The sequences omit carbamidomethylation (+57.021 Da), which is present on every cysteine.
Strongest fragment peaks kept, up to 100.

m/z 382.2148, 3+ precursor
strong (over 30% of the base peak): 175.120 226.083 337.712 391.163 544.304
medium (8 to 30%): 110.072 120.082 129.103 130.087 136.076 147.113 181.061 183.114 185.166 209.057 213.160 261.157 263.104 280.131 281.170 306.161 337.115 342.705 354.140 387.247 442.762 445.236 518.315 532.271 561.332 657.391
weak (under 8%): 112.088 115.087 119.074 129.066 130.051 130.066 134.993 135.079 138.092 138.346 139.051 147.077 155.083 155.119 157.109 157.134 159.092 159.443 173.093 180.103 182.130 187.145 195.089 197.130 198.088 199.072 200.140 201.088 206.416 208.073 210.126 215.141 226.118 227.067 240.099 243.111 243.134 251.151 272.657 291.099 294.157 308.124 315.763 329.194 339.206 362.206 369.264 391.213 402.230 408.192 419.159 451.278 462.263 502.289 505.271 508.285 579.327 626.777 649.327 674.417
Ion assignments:
ion	m/z
y1	175.120
y2	306.161
y3	462.263
y4	561.332
y4^2	281.170
y5	674.417
y5^2	337.712
y6^2	387.247
y7^2	451.278
y1-H2O	157.109
y3-NH3	445.236
y4-NH3	544.304
y4-NH3^2	272.657
y5-NH3	657.391
y7-NH3^2	442.762
b2-H2O	226.083
b2-NH3	227.067
b3-H2O	354.140
int. IVR	369.264
imm(R-NH3)	112.088
Peptide matches: {"ENQVIVRMR": "99%"}
Modifications: none | Elemental formula: C47H85N17O14S | Precursor mass error: +3.8 ppm | Share of listed intensity explained: 39% | Cleavages seen: 7 of 8 | From protein: Epithelial splicing regulatory protein 1 (ESRP1, Q6NXG1) | Residues: 323-331 | Measured neutral mass: 1143.623 Da | Order not shown by the fragments: E1-N2

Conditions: Taxonomy: Homo sapiens. Protease: trypsin. Fragmentation = HCD.